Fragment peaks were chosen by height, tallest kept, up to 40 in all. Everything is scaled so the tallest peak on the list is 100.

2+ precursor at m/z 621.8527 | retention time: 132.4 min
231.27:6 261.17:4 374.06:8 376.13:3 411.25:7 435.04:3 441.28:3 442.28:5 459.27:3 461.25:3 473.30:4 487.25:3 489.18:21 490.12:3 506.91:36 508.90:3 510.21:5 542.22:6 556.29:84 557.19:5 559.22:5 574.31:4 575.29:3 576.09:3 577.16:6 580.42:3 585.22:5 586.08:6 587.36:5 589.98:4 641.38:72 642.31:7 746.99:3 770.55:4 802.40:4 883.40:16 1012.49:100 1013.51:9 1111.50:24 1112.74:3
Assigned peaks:
231.27	y2 +VI
473.30	y4 +LE
641.38	y6 +PA
376.13	b3 +DPY
489.18	b4 +L
770.55	b7 +IPA
883.40	b8 +L
1012.49	b9 +E
1111.50	b10 +V
461.25	a4
574.31	a5
490.12	b4 M+1
642.31	y6 M+1
1013.51	b9 M+1
Best candidate: DPYLIPALEVI
Assignment confidence: 99%
Chemical formula: C60H95N11O17; Calculated mass: 1241.6907 Da; Precursor error: +0.1 ppm; Bond coverage: 7 of 10; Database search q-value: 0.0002; Protein match: Putative ribosomal RNA-processing protein 12 (rrp12, Q9C0X8); Protein positions: 402-412; Organism: Schizosaccharomyces pombe; Precursor neutral mass: 1241.691 Da

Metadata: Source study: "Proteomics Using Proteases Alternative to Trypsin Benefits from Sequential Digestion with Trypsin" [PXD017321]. Organism(s): Schizosaccharomyces pombe OY26. Conditions of this sample: strain: oy26; material: whole cell lysate; extract: in-gel digest with AspN. Protease: Asp-N. Precursors were fragmented using CID; instrument: LTQ Orbitrap Elite. Low-resolution MS/MS; allow 0.5 m/z on fragment masses.